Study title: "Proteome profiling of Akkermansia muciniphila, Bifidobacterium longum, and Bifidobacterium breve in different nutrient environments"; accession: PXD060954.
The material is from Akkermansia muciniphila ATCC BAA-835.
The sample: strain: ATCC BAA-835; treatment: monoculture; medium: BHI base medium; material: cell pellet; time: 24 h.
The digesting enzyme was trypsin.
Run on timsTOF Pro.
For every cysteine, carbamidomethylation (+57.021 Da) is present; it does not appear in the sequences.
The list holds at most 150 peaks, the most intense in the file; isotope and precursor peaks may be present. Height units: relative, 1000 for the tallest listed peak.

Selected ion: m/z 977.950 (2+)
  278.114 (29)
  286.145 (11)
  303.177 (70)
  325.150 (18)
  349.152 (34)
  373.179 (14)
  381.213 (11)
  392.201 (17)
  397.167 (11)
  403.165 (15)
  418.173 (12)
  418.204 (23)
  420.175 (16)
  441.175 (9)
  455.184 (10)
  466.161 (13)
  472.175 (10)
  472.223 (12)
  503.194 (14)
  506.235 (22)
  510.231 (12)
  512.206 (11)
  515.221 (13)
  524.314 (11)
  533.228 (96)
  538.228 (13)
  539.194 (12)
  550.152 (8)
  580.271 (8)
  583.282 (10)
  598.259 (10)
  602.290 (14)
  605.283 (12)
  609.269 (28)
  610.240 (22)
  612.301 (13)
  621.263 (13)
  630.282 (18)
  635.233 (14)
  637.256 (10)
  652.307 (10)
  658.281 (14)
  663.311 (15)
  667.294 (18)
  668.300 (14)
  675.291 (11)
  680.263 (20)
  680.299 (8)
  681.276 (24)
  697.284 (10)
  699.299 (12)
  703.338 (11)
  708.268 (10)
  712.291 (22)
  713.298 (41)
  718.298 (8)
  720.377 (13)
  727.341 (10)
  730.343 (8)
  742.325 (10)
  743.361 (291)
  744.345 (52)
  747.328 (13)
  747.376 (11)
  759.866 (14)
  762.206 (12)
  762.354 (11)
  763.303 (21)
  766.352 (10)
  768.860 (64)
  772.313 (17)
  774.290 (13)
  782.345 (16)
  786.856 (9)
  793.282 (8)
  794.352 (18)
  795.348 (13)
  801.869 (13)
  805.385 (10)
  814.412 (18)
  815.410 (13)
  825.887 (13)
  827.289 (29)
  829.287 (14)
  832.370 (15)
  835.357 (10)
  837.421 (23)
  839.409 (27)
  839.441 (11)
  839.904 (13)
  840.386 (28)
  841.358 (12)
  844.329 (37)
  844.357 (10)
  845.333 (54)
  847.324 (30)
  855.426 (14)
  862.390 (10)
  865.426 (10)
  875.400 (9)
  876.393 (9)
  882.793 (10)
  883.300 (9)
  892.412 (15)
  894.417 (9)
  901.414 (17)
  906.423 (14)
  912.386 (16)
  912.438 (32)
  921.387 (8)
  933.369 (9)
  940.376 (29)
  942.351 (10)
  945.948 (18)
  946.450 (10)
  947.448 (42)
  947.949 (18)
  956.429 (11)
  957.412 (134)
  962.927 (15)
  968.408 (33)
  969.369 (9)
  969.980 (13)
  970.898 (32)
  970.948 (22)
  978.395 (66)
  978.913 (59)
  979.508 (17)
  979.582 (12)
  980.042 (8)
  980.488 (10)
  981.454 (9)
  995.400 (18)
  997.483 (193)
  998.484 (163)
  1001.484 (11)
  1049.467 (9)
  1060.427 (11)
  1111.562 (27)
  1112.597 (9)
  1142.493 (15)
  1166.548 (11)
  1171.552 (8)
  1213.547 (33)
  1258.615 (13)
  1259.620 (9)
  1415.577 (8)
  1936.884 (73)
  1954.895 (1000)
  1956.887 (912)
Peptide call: YNAAYNM(+15.99)LPSAPIN(+0.98)DQR, very high, 98%
Modifications: oxidation on M7 and deamidation on N14
Elemental formula: C84H127N23O29S
Bond coverage: 10 of 16
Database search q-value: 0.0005
Source protein: Type II and III secretion system protein (Amuc_1098, B2UR39)
Location: 94-110
Observed mass: 1953.885 Da
Stretches of unproven order: Y1-N2, A4-N6, P9-S10, P12-I13, Q16-R17
Peaks accounted for: 303.18 -> y2, 418.20 -> y3, 533.23 -> y4, 743.36 -> y6, 814.41 -> y7, 1111.56 -> y10, 1258.62 -> y11, 839.41 -> y15 2+, 278.11 -> b2, 349.15 -> b3, 697.28 -> b6, 844.33 -> b7, 957.41 -> b8, 515.22 -> y4-H2O, 980.49 -> y9-H2O, 981.45 -> y9-NH3, 403.17 -> b4-NH3, 680.26 -> b6-NH3, 827.29 -> b7-NH3, 940.38 -> b8-NH3, 945.95 -> prec-CH4SO 2+, 1954.90 -> prec, 472.22 -> internal NM(+15.99)LP, 815.41 -> y7 iso1, 839.90 -> y15 2+ iso1, 946.45 -> prec-CH4SO 2+ iso1, 1259.62 -> y11 iso1